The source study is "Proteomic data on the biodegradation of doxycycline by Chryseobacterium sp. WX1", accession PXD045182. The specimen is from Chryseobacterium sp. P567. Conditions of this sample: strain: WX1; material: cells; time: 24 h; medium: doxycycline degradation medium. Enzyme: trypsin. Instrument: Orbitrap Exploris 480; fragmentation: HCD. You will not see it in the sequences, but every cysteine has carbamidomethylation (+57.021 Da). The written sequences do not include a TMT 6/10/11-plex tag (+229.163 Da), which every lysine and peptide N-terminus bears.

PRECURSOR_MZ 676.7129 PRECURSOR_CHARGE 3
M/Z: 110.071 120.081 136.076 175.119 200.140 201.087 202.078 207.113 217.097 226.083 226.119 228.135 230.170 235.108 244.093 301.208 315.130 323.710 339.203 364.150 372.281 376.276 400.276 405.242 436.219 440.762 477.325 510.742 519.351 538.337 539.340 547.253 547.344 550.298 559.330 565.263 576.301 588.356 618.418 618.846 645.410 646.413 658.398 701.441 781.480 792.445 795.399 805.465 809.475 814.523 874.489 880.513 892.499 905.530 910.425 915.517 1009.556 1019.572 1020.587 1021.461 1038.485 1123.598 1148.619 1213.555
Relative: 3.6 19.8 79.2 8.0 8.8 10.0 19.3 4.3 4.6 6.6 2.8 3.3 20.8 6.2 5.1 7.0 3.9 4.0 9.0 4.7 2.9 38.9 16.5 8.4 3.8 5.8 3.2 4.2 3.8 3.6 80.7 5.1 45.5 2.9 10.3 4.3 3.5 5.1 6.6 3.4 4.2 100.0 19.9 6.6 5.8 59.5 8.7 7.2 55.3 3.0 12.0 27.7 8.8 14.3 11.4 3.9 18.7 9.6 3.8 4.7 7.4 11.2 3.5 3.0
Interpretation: AVFVYAENIN(-nh3)GVYK (prob. 0.70)
Precursor neutral mass: 2027.117 Da
Fragment assignments:
| m/z | ion |
|---|---|
| 120.081 | Imm-F |
| 136.076 | Imm-Y |
| 200.140 | int NI-CO |
| 201.087 | int AE |
| 207.113 | int YA-CO |
| 226.083 | int EN-H2O |
| 228.135 | int NI |
| 230.170 | tag ion |
| 235.108 | int YA |
| 244.093 | int EN |
| 301.208 | b1 |
| 315.130 | int AEN |
| 364.150 | int YAE |
| 372.281 | a2 |
| 376.276 | y1 |
| 400.276 | b2 |
| 519.351 | a3 |
| 539.340 | y2 |
| 547.344 | b3 |
| 618.418 | a4 |
| 646.413 | b4 |
| 781.480 | a5 |
| 792.445 | y5 |
| 809.475 | b5 |
| 880.513 | b6 |
| 905.530 | y6 |
| 1009.556 | b7 |
| 1019.572 | y7 |
| 1123.598 | b8 |
| 1148.619 | y8 |